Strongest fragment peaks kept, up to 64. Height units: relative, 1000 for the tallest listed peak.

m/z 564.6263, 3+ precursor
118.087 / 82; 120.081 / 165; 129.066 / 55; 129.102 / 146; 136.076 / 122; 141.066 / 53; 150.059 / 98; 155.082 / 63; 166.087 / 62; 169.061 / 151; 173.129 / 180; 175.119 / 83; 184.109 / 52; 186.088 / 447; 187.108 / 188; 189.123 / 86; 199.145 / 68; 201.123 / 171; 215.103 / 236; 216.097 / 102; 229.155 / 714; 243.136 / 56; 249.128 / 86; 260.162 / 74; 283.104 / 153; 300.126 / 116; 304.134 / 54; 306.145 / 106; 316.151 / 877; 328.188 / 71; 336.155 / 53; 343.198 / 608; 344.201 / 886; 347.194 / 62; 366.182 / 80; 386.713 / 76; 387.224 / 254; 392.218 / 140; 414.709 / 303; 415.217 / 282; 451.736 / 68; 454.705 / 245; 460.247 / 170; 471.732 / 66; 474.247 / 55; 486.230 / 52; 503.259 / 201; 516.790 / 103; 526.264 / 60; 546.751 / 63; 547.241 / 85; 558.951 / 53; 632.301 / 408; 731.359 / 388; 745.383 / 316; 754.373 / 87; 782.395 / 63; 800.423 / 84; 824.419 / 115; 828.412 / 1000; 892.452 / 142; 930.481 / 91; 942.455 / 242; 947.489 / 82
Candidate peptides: {"KDGKEELFLENVDR": "90%"}
Chemical formula: C73H118N20O26; Error: +2.6 ppm; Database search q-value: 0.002; Precursor neutral mass: 1690.857 Da
Ions assigned: immonium F = 120.081, y1 = 175.119, b8^2+ = 474.247, y4-NH3 = 486.230, y4 = 503.259, precursor-NH3^3+ = 558.951, y5 = 632.301, y6 = 745.383, y13^2+ = 782.395, b7 = 800.423, y7 = 892.452, b8 = 947.489

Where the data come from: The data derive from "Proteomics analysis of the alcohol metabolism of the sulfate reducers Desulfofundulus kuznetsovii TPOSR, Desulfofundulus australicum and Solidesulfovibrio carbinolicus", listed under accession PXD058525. Sample conditions: organism: Desulfofundulus kuznetsovii; strain: TPOSR; material: cells; genotype: wild type; treatment: electron donor: lactate (control); dose: 20 mM; time: mid-exponential phase; setting: 55 °C. Digestion enzyme: trypsin. For these measurements the instrument was Orbitrap Exploris 480 and fragmentation was done by HCD.